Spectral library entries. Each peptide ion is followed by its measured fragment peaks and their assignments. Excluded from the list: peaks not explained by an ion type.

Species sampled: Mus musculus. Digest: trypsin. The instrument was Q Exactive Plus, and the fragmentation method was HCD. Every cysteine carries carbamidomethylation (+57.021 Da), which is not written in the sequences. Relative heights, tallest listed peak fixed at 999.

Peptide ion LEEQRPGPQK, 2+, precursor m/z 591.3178
84.05 180 E-18 immonium
84.08 597 K-17 immonium
86.10 999 L/I immonium
101.07 109 Q immonium
102.06 172 E immonium
129.10 998 y_1-18
130.09 364 y_1-17
147.11 584 y_1
215.14 827 a_2
226.12 106 int(PQ)
243.13 616 b_2
372.22 138 y_3
405.73 132 y_7^2
461.25 117 y_8-18^2
470.25 307 y_8^2
526.30 411 y_5
534.78 458 y_9^2
582.81 173 precursor-17^2
656.34 400 b_5
682.40 196 y_6
810.45 313 y_7
921.48 104 y_8-18
922.47 205 y_8-17
939.51 696 y_8
1035.52 202 b_9
1051.52 122 y_9-17
1068.55 253 y_9
How sure: almost certain

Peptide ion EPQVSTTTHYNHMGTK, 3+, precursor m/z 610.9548
129.10 351 y_1-18
136.08 148 Y immonium
147.11 196 y_1
209.09 245 b_2-18
305.18 154 y_3
337.15 999 b_3-18
436.22 147 y_4
494.23 179 y_8^2
689.31 549 y_12^2
729.85 258 y_13-18^2
738.85 147 y_13^2
794.37 826 y_14-17^2
850.39 316 y_7
987.45 135 y_8
How sure: almost certain